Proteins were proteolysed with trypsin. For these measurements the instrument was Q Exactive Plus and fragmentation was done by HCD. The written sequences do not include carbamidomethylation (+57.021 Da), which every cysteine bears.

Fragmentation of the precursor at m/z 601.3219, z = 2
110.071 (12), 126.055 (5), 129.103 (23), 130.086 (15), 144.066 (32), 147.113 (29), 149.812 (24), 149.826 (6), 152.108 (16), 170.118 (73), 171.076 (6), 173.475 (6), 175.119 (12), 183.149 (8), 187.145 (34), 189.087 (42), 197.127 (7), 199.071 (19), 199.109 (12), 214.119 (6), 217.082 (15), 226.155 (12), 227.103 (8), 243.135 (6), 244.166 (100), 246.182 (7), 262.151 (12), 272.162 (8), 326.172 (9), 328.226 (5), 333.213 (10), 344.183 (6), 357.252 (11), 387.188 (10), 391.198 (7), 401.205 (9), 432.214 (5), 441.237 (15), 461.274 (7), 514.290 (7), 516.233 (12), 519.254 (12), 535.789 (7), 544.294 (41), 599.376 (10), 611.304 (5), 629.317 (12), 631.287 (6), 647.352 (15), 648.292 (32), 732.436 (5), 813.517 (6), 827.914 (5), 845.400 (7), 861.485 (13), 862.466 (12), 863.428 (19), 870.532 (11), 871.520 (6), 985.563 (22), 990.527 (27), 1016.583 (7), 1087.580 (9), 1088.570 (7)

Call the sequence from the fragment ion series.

Precursor m/z 601.3219 at 2+ works out to 1200.629 Da neutral mass.

The y ions, taken from the C-terminus, build up from water plus a proton (19.018):
y1 147.113: +128.095 = K
y2 244.166: +97.053 = P
y3 357.252: +113.086 = L/I
y5 599.376: +242.124 = a gap (could be E + L/I, or K + N, in either order)
y? 813.517: +214.141 = a gap (could be L/I + T, in either order)
y? 870.532: +57.015 = G
y? 985.563: +115.031 = D
Subtract the last y ion from the whole peptide (MH+): 216.07 = a gap (could be D + T, or E + S, in either order)

b ladder, starting at 1.007 for a proton, read from the N-terminus:
b2 217.082: +216.075 = a gap (could be D + T, or E + S, in either order)
b? 845.400: +628.318 = a gap of unknown composition
Going from the last b ion to the whole peptide (MH+ minus water): 338.23 = a gap of unknown composition

These singly charged ions give only part of the sequence: <216.075>DG<214.141><242.124>LPK. Any L could be I.

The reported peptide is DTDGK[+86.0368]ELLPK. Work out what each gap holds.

DT accounts for the 216.075 gap (calc. 216.075).
K[+86.0368] accounts for the 214.141 gap (calc. 214.132).
EL accounts for the 242.124 gap (calc. 242.127).
The whole peptide comes to 1200.624 Da, against 1200.629 measured.

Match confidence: strong, 90%
Ion assignments:
147.11	y1
244.17	y2
357.25	y3
599.38	y5
813.52	y6
870.53	y7
985.56	y8
217.08	b2
845.40	b7
129.10	y1-H2O
130.09	y1-NH3
226.16	y2-H2O
199.07	b2-H2O
519.25	b9-H2O 2+
189.09	a2
387.19	internal-DGK[+86.0368]
401.21	internal-GK[+86.0368]E
514.29	internal-GK[+86.0368]EL
516.23	internal-DGK[+86.0368]E